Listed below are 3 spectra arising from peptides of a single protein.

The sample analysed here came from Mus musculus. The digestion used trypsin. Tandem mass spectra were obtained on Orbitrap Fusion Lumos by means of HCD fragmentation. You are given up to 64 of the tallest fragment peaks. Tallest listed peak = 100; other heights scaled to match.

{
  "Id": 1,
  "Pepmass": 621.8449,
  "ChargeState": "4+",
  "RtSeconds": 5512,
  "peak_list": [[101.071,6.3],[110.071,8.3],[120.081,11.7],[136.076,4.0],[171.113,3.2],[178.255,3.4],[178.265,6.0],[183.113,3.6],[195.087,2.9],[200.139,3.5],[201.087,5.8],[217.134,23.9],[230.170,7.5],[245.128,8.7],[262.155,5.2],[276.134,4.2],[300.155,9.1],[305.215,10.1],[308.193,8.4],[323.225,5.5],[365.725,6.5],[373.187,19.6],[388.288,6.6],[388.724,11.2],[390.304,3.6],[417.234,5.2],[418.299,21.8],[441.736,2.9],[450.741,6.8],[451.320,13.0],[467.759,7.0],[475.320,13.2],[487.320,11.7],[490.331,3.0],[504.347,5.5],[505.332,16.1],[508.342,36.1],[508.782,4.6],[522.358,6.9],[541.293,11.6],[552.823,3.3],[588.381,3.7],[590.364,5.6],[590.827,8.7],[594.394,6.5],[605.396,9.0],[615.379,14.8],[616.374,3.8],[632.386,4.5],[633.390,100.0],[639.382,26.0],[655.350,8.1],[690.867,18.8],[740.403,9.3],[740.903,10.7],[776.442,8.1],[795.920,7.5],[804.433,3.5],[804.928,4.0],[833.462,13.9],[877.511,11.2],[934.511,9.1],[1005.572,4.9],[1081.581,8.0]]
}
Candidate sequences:
  [TMTpro]-LSQPFQVAEVFTGHMGK[TMTpro] (confidence 99%)
Peak assignments: 101.071 (Q immonium), 110.071 (H immonium), 120.081 (F immonium), 171.113 (internal VA), 195.087 (internal GH), 201.087 (internal AE), 217.134 (internal PF-CO), 245.128 (internal PF), 276.134 (internal FQ), 300.155 (internal VAE), 305.215 (whole tag), 373.187 (internal QPF), 388.724 (y4++), 390.304 (a1+), 417.234 (y5++), 418.299 (b1+), 451.320 (y1+), 467.759 (y6++), 487.320 (b2-H2O+), 490.331 (y2-H2O+), 505.332 (b2+), 508.342 (y2+), 541.293 (y7++), 590.827 (y8++), 605.396 (a3+), 615.379 (b3-H2O+), 633.390 (b3+), 639.382 (y3+), 655.350 (y9++), 690.867 (y10++), 740.403 (y11++), 740.903 (y11++ isotope), 776.442 (y4+), 795.920 (y12-NH3++), 804.433 (y12++), 804.928 (y12++ isotope), 833.462 (y5+), 877.511 (b5+), 934.511 (y6+), 1005.572 (b6+), 1081.581 (y7+)

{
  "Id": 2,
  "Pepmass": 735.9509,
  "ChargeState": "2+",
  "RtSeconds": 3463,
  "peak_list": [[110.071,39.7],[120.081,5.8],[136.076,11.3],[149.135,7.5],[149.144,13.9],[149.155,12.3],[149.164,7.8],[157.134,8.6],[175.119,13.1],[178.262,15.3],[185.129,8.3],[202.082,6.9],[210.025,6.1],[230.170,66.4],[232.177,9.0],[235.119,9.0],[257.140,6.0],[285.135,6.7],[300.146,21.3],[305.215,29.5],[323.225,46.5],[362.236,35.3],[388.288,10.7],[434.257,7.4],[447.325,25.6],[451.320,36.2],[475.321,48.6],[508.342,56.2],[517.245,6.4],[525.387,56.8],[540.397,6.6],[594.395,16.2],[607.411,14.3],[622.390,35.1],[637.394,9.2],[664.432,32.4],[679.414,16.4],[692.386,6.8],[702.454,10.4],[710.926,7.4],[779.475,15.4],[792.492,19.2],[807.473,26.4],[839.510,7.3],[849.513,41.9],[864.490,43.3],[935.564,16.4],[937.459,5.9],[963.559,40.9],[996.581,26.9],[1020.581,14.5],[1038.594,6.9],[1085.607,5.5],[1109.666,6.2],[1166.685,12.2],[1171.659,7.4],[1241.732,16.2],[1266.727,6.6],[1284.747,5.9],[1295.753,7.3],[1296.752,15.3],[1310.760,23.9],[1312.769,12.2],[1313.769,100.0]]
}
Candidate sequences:
  [TMTpro]-GLFGGAGVGK[TMTpro] (confidence 99%)
Peak assignments: 120.081 (F immonium), 305.215 (whole tag), 362.236 (b1+), 447.325 (a2+), 451.320 (y1+), 475.321 (b2+), 508.342 (y2+), 594.395 (a3+), 607.411 (y3+), 622.390 (b3+), 664.432 (y4+), 679.414 (b4+), 779.475 (a6+), 792.492 (y6+), 807.473 (b6+), 849.513 (y7+), 864.490 (b7+), 935.564 (a8+), 963.559 (b8+), 996.581 (y8+), 1020.581 (b9+), 1109.666 (y9+)

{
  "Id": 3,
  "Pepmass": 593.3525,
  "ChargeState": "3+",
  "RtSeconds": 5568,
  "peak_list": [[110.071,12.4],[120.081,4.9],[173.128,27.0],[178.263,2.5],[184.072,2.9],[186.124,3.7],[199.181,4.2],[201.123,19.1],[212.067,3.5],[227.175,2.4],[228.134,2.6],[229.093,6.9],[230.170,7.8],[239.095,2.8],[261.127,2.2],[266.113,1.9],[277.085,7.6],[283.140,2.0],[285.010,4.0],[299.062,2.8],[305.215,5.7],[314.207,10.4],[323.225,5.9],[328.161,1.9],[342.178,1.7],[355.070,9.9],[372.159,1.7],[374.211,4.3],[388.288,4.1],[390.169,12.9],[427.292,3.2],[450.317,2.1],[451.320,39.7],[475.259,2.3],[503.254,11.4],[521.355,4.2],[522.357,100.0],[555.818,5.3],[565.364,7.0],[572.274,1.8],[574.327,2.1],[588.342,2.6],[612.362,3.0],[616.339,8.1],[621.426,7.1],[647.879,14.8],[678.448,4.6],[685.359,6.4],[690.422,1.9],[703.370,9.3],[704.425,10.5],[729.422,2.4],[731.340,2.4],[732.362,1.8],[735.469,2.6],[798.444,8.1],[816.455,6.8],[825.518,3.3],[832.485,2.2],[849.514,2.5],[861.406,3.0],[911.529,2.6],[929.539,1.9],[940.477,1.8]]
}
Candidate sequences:
  TVLIM[Oxidation]ELINNVAK[TMTpro] (confidence 99%)
Peak assignments: 173.128 (a2+), 199.181 (internal LI-CO), 201.123 (b2+), 227.175 (internal LI), 228.134 (internal IN), 229.093 (internal NN), 261.127 (internal IM[Oxidation]), 277.085 (internal M[Oxidation]E), 305.215 (whole tag), 314.207 (b3+), 328.161 (internal NNV), 342.178 (internal INN), 372.159 (internal IM[Oxidation]E-H2O), 374.211 (internal LIM[Oxidation]), 390.169 (internal IM[Oxidation]E), 427.292 (b4+), 451.320 (y1+), 503.254 (internal LIM[Oxidation]E), 522.357 (y2+), 574.327 (b5+), 621.426 (y3+), 685.359 (b6-H2O+), 703.370 (b6+), 735.469 (y4+), 798.444 (b7-H2O+), 816.455 (b7+), 832.485 (y5-NH3+), 849.514 (y5+), 911.529 (b8-H2O+), 929.539 (b8+)

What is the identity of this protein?
ATP synthase F(1) complex catalytic subunit beta, mitochondrial (Atp5f1b, P56480).

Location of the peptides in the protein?
GLFGGAGVGK (203-212), TVLIMELINNVAK (213-225), LSQPFQVAEVFTGHMGK (464-480).

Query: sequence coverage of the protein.
40 of 529 amino acid residues (8%).